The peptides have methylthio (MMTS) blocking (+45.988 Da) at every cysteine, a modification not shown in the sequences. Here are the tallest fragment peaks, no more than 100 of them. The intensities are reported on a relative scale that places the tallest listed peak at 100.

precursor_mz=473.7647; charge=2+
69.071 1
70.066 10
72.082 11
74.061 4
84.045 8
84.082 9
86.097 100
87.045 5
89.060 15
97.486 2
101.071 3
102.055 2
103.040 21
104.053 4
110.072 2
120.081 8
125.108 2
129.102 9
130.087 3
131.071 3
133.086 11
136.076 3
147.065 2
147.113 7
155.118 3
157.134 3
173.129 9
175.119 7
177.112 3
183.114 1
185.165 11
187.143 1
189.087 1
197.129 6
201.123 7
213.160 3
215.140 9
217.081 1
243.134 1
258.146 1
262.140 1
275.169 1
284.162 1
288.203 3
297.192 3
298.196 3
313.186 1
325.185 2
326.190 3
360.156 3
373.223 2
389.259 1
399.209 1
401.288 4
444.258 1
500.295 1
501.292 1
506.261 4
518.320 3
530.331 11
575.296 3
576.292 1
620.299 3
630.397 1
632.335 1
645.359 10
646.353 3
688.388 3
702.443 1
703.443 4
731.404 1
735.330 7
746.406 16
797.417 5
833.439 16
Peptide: LSTDELIR - 0.99
Modified residues: none
Precursor error: +1.8 ppm
Backbone bonds with an ion: 7 of 7
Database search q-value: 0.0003
Observed mass: 945.515 Da
Stretches of unproven order: none
Peak labels: imm. T = 74.061 | imm. E-H2O = 84.045 | imm. L/I = 86.097 | imm. E = 102.055 | a2 = 173.129 | y1 = 175.119 | b2-H2O = 183.114 | ST internal = 189.087 | b2 = 201.123 | EL-CO internal = 215.140 | TD internal = 217.081 | EL internal = 243.134 | b3-H2O = 284.162 | y2 = 288.203 | y3 = 401.288 | y4 = 530.331 | y5 = 645.359 | y6 = 746.406 | y7 = 833.439

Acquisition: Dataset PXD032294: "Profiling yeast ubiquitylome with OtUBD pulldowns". The sample was obtained from Saccharomyces cerevisiae. Sample conditions: material: whole cell lysate, affinity pulldown eluate; medium: YPD; time: mid-exponential phase. The sample was digested using trypsin. Instrument used: Q Exactive.